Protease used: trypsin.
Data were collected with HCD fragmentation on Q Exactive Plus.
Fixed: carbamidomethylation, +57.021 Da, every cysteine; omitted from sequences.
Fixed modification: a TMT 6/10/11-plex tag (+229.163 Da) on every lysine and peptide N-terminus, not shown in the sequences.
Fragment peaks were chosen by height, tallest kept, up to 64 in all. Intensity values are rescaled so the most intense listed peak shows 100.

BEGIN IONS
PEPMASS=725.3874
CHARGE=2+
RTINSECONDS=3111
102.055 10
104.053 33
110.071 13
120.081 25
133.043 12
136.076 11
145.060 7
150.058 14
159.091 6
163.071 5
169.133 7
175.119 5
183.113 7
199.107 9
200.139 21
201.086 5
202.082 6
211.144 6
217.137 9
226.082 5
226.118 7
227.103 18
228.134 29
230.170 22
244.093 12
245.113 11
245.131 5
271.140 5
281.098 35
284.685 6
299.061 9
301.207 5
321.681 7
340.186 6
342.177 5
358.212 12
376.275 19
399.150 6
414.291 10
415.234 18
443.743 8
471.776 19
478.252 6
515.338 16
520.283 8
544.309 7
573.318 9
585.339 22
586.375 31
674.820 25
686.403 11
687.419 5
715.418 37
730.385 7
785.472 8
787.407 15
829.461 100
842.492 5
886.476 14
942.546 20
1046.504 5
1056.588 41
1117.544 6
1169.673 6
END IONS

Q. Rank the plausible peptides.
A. ALTAENINIMM
Chance of being right: 0.99

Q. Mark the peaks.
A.
829.461 b6
1056.588 b8
715.418 b5
281.098 y2
104.053 M immonium
586.375 b4
230.170 tag ion
942.546 b7
515.338 b3
150.058 y1
414.291 b2
102.055 E immonium
1169.673 b9
342.177 int(NIN)
687.419 a5
301.207 b1

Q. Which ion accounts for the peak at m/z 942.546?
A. Ion b7 is the peak at m/z 942.546: the first 7 residues (ALTAENI), charge 1+.